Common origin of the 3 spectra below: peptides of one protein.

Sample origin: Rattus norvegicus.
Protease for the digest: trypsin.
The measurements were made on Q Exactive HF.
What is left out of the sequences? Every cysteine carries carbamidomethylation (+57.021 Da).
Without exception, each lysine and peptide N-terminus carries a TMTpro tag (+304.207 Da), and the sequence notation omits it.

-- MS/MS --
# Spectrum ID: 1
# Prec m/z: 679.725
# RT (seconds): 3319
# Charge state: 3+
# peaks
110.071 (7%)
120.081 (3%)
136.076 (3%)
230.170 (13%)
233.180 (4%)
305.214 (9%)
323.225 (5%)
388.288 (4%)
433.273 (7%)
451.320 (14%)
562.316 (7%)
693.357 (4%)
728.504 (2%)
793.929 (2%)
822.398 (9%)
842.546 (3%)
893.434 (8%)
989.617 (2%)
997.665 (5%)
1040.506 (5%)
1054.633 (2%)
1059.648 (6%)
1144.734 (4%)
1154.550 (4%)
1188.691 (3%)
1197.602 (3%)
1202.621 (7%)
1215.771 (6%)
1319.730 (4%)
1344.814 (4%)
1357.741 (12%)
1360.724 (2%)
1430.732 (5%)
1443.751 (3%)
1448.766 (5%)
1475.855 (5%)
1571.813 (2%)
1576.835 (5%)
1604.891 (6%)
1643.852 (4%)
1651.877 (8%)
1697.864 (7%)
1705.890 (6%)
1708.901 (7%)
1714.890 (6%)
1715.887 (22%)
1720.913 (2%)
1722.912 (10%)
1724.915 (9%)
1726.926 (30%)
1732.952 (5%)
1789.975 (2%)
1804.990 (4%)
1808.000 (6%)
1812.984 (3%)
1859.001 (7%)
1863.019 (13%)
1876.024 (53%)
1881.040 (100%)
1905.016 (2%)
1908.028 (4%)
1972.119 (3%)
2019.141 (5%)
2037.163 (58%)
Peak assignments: 451.32 -> y1, 997.67 -> y3, 1144.73 -> y4, 1215.77 -> y5, 1344.81 -> y6, 1475.86 -> y7, 1604.89 -> y8, 433.27 -> b1, 562.32 -> b2, 693.36 -> b3, 822.40 -> b4, 893.43 -> b5, 1040.51 -> b6, 1154.55 -> b7, 793.93 -> b8++, 2037.16 -> precursor, 120.08 -> imm(F), 305.21 -> intact tag
Possible peptides:
1) QEMEAFNKK: 99%

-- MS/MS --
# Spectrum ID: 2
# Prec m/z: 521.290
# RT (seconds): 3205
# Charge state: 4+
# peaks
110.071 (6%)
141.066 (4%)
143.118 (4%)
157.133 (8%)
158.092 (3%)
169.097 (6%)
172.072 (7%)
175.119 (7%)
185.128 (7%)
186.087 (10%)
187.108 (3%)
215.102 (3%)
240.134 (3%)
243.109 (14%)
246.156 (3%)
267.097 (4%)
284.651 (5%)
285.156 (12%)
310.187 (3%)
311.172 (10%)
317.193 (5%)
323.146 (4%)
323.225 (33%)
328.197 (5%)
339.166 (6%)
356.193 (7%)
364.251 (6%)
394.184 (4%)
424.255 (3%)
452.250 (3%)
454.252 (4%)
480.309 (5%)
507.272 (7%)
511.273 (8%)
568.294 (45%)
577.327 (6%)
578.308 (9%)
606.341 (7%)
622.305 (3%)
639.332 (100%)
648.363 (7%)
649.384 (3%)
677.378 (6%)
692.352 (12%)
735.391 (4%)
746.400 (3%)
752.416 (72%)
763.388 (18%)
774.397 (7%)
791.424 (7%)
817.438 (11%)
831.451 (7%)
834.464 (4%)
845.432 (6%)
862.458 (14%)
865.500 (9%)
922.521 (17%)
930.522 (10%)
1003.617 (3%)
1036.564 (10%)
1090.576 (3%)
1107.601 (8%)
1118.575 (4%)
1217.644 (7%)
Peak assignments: 175.12 -> y1, 246.16 -> y2, 317.19 -> y3, 454.25 -> y4, 511.27 -> y5, 568.29 -> y6, 284.65 -> y6++, 639.33 -> y7, 752.42 -> y8, 865.50 -> y9, 922.52 -> y10, 1036.56 -> y11, 1107.60 -> y12, 606.34 -> b3, 677.38 -> b4, 791.42 -> b5, 862.46 -> b6, 1217.64 -> b10, 158.09 -> y1-NH3, 622.31 -> y7-NH3, 735.39 -> y8-NH3, 1090.58 -> y12-NH3, 774.40 -> b5-NH3, 845.43 -> b6-NH3, 649.38 -> a4, 834.46 -> a6, 157.13 -> internal AL-CO, 172.07 -> internal NG, 185.13 -> internal AL, 186.09 -> internal AN, 243.11 -> internal ANG, 285.16 -> internal NGL, 323.15 -> internal AGGH, 356.19 -> internal LANG, 110.07 -> imm(H)
Possible peptides:
1) VDSANALANGLIAGGHAAR: 99%

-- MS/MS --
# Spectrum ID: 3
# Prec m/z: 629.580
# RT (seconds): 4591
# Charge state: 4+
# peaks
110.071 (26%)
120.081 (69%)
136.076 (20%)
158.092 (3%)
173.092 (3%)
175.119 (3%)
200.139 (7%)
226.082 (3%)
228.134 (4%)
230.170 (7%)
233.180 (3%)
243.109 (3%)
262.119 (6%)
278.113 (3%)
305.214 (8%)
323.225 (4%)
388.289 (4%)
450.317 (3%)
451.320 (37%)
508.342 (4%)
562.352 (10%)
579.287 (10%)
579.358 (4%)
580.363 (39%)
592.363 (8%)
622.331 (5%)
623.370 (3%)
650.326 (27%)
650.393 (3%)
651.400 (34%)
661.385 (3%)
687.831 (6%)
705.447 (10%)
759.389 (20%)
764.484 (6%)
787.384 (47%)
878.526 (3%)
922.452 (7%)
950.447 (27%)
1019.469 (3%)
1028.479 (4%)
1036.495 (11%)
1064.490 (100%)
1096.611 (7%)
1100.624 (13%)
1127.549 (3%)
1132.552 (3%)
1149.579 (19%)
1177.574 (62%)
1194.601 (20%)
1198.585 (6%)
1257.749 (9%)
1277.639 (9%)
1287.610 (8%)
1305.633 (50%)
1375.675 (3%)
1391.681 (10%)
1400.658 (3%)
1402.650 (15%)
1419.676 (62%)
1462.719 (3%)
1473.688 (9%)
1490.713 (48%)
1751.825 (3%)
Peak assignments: 451.32 -> y1, 580.36 -> y2, 651.40 -> y3, 764.48 -> y4, 878.53 -> y5, 579.29 -> b2, 650.33 -> b3, 787.38 -> b4, 950.45 -> b5, 1064.49 -> b6, 1177.57 -> b7, 1305.63 -> b8, 1419.68 -> b9, 1490.71 -> b10, 1751.83 -> b12, 562.35 -> y2-H2O, 1402.65 -> b9-NH3, 1473.69 -> b10-NH3, 622.33 -> a3, 759.39 -> a4, 922.45 -> a5, 1036.50 -> a6, 1149.58 -> a7, 1277.64 -> a8, 1391.68 -> a9, 1462.72 -> a10, 200.14 -> internal NL-CO, 228.13 -> internal NL, 243.11 -> internal QN, 262.12 -> internal FN, 278.11 -> internal YN, 110.07 -> imm(H), 120.08 -> imm(F), 136.08 -> imm(Y), 305.21 -> intact tag
Possible peptides:
1) CNAHYNLQNAFNLAEK: 99%

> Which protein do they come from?
Spectrin beta chain, non-erythrocytic 2 (Sptbn2, Q9QWN8).